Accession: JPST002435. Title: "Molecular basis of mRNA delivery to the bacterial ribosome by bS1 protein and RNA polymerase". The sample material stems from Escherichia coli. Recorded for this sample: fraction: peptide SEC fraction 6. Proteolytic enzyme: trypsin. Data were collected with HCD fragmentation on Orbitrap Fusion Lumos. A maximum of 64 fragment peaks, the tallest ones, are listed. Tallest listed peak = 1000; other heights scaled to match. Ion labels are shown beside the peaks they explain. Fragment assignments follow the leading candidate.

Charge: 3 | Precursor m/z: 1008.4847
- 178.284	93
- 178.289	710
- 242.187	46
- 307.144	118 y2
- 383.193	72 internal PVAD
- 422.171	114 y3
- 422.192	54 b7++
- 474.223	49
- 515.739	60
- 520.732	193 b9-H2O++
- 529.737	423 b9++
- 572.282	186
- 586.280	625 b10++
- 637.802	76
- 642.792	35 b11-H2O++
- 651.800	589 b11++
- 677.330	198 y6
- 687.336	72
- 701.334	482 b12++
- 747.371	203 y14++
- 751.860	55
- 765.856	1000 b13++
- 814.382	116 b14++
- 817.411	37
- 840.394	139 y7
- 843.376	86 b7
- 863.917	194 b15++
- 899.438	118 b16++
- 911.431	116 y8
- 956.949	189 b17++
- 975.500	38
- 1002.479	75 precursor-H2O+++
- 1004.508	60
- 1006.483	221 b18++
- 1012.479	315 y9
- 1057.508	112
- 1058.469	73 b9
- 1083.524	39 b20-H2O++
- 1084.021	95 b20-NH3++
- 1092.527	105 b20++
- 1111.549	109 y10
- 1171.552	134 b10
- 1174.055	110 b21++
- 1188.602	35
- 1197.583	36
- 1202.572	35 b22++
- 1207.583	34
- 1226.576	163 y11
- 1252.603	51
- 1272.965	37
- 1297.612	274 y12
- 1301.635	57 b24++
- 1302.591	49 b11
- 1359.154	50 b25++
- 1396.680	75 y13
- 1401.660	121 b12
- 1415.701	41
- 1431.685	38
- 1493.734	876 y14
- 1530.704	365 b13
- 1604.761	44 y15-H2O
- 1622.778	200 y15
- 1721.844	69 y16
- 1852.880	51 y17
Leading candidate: RFDETGHSQIMVEPVADVTAYGVVDC[+57.0215]K [very high, 99%]
Mods: carbamidomethylation on C26 | Elemental formula: C130H203N35O44S2 | Calculated monoisotopic mass: 3022.4165 Da | Mass error: +5.2 ppm | Backbone bonds with an ion: 17 of 26 | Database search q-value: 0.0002 | Taxon: Escherichia coli | Order taken from the database: R1-H7, S8-Q9, C26-K27